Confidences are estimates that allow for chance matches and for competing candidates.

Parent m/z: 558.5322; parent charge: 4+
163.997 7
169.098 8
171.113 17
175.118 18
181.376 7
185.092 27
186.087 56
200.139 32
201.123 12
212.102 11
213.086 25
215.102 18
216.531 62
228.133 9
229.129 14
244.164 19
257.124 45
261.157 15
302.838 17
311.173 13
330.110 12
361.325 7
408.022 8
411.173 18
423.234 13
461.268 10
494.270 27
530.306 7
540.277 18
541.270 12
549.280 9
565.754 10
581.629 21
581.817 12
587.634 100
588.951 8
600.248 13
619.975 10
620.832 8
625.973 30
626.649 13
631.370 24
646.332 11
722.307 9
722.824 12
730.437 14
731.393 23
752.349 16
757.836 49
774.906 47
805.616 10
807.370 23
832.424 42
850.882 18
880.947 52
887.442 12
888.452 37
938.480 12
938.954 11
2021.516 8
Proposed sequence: GGAAVDPDSGLEHSAHVLEKGGK - near certain, 99%
Chemical formula: C94H151N29O34 | Share of listed intensity explained: 47% | Cleavages seen: 12 of 22 | Taxon: Mus musculus | Observed mass: 2230.100 Da | Order not shown by the fragments: G1-A3, G10-L11, H13-H16, L18-K20, G21-K23
Fragment ions:
163.997 7 none
169.098 8 none
171.113 17 int. AV
175.118 18 none
181.376 7 none
185.092 27 int. DP-CO
186.087 56 b(3)
200.139 32 none
201.123 12 none
212.102 11 none
213.086 25 int. DP
215.102 18 int. VD
216.531 62 none
228.133 9 none
229.129 14 a(4)
244.164 19 none
257.124 45 b(4)
261.157 15 y(3)
302.838 17 none
311.173 13 none
330.110 12 none
361.325 7 none
408.022 8 none
411.173 18 none
423.234 13 none
461.268 10 y(9)-NH3++
494.270 27 none
530.306 7 none
540.277 18 none
541.270 12 none
549.280 9 none
565.754 10 none
581.629 21 none
581.817 12 y(11)++
587.634 100 y(17)+++
588.951 8 none
600.248 13 none
619.975 10 none
620.832 8 none
625.973 30 y(18)+++
626.649 13 none
631.370 24 y(6)
646.332 11 y(12)++
722.307 9 none
722.824 12 none
730.437 14 y(7)
731.393 23 y(14)++
752.349 16 none
757.836 49 none
774.906 47 y(15)++
805.616 10 none
807.370 23 none
832.424 42 y(16)++
850.882 18 none
880.947 52 y(17)++
887.442 12 none
888.452 37 none
938.480 12 none
938.954 11 none
2021.516 8 none

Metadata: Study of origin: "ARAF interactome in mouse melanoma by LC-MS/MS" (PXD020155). The origin of the sample is Mus musculus. Experimental condition: strain: NRAS-mutated mouse melanoma cells; material: cultured melanoma cells; medium: HAM F-12 with 10% fetal bovine serum; extract: anti-ARAF immunoprecipitation, on-bead tryptic digest. Proteolytic enzyme: trypsin. Setup: Q Exactive HF-X, HCD.